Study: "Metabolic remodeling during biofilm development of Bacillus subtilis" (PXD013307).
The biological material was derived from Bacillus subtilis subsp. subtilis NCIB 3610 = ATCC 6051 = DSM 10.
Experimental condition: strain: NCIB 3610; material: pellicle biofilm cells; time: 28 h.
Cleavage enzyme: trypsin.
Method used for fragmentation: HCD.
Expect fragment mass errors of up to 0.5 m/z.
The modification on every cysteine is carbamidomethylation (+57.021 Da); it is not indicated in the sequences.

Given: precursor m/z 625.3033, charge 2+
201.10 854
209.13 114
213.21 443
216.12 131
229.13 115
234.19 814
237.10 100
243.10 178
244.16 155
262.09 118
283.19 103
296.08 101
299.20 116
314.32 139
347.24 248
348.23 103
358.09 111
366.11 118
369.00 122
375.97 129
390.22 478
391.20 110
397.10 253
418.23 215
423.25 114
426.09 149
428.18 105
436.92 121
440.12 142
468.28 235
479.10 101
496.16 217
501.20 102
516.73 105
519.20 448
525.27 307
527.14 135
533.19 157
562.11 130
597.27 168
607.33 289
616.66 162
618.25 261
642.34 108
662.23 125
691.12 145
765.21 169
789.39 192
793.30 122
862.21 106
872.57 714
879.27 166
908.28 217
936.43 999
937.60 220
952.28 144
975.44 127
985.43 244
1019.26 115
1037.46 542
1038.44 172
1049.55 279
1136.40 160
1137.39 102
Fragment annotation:
y2	234.19
y3	347.24
y4	418.23
y5	533.19
y6	662.23
y7	793.30
y8	908.28
y9	1037.46
y9++	519.20
y10	1136.40
b2	213.21
y2-H2O	216.12
y9 iso1	1038.44
y10 iso1	1137.39
Peptide matches:
1. IVEDMEDAISK, probability 0.99
Modified residues: none
Calculated mass: 1248.5908 Da
Precursor error: +1.0 ppm
Share of listed intensity explained: 28%
Protein: Putative uncharacterized protein YvcB (yvcB, O06966)
Protein's organism: Bacillus subtilis
Observed mass: 1248.592 Da
Stretches of unproven order: S10-K11